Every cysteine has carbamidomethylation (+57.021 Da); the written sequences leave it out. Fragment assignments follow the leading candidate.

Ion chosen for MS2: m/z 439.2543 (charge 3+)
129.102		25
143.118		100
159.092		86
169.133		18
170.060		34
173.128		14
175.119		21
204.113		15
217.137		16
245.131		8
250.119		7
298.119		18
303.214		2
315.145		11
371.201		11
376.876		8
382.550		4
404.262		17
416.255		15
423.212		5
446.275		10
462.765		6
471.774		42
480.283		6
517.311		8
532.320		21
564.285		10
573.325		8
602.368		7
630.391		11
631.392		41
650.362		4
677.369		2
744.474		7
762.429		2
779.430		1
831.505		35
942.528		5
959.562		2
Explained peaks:
175.119  y(1)
303.214  y(2)
404.262  y(3)
532.320  y(4)
631.392  y(5)
744.474  y(6)
831.505  y(7)
416.255  y(7)++
959.562  y(8)
480.283  y(8)++
573.325  y(9)++
382.550  y(9)+++
942.528  y(8)-NH3
471.774  y(8)-NH3++
143.118  a(2)
315.145  internal WQ
159.092  imm(W)
Candidates:
1. GIWQSIVQTKR, probability 0.99
Modifications: none
Elemental formula: C59H98N18O16
Calculated monoisotopic mass: 1314.7408 Da
Explained intensity: 64%
Bond coverage: 9 of 10
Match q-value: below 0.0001
Organism: Caenorhabditis elegans
Neutral mass: 1314.741 Da

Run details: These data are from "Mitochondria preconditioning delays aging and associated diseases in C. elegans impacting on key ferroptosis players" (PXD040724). The sample was sourced from Caenorhabditis elegans. Conditions of this sample: material: whole worms; extract: tryptic digest of worm lysate. Peptides were produced with trypsin as the protease. Spectrometer: Q Exactive.